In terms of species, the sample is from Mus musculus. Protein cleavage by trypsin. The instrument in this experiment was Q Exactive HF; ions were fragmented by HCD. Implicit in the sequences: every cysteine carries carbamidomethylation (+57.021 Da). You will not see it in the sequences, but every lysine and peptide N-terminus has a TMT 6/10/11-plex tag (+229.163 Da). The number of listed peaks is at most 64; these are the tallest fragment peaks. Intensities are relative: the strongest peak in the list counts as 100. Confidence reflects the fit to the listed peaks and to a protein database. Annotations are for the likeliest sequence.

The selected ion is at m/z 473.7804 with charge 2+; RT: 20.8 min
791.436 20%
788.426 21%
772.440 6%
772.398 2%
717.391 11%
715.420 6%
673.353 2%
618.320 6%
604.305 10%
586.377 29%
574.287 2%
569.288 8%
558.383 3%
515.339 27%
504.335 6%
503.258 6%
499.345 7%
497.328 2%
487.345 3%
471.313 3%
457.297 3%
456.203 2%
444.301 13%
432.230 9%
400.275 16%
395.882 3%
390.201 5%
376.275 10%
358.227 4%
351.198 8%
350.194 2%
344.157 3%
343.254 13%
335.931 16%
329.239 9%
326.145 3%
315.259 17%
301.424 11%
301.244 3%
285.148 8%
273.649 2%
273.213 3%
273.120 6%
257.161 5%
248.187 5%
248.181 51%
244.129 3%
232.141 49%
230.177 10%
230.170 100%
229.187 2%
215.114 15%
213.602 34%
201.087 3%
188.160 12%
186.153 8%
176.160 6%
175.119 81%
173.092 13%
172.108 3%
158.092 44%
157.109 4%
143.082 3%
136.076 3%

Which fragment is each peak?
mz,ion
157.11,y_1-H2O
158.09,y_1-NH3
175.12,y_1
230.17,intact tag
273.12,y_2-NH3
301.24,a_1
329.24,b_1
344.16,y_3-NH3
400.28,b_2
499.35,b_3
558.38,a_4
586.38,b_4
618.32,y_6
772.44,b_6

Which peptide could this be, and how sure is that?
VAVSADR (probable, 85%)